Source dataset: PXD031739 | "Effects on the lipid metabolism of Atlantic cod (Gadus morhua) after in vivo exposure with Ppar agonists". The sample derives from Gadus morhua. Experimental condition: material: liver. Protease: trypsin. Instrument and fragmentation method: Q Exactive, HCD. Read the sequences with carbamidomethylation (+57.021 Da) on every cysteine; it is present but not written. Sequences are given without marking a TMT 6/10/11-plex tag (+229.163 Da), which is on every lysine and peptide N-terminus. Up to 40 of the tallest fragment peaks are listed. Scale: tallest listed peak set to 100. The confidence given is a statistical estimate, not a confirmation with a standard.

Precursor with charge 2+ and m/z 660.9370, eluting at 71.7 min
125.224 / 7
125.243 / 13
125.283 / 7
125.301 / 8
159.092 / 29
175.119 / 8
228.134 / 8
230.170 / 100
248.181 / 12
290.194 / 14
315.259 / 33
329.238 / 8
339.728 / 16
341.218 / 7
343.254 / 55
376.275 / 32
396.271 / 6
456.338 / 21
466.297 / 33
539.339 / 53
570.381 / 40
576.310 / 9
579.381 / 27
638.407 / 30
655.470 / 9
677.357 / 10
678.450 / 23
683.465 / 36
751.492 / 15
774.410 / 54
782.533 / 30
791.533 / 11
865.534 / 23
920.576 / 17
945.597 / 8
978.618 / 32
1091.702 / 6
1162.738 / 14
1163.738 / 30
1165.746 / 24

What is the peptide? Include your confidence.
- IINLVYK - very high

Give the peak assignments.
- 228.134: int. IN
- 230.170: cleaved tag
- 315.259: a1
- 341.218: int. INL
- 343.254: b1
- 376.275: y1
- 456.338: b2
- 539.339: y2
- 570.381: b3
- 638.407: y3
- 655.470: a4
- 683.465: b4
- 751.492: y4
- 782.533: b5
- 865.534: y5
- 945.597: b6
- 978.618: y6
Another precursor seems to contribute: VHLVLEWVPTASTAAR, charge 3, m/z 660.38; its peaks: y1 175.119, b2 466.297, y6 576.310, b3 579.381, y7 677.357, b4 678.450, y8 774.410, b5 791.533, b6 920.576